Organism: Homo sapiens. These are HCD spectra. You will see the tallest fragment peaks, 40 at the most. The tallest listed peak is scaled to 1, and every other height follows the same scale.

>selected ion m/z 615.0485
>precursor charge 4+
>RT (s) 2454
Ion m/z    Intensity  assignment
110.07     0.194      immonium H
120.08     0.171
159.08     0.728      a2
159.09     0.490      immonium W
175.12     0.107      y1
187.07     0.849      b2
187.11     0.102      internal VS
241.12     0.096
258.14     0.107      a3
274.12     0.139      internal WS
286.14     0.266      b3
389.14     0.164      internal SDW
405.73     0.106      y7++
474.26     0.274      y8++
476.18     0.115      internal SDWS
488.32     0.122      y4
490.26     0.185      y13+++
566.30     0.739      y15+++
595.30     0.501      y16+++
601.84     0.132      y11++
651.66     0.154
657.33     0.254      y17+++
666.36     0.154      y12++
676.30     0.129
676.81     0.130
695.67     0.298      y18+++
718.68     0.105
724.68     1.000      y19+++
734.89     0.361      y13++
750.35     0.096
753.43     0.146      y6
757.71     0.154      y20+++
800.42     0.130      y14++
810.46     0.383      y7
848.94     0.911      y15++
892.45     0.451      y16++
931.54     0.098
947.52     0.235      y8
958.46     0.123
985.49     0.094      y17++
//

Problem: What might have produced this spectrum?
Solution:
* DAVSDWSPMHEAAIHGHQLSLR [secure]

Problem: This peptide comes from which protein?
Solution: Ankyrin repeat and SOCS box protein 9 (ASB9, Q96DX5), residues 32 to 53.

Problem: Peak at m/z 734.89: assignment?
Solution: Assignment for m/z 734.89: y13++, i.e. the last 13 residues (HEAAIHGHQLSLR), charge 2+.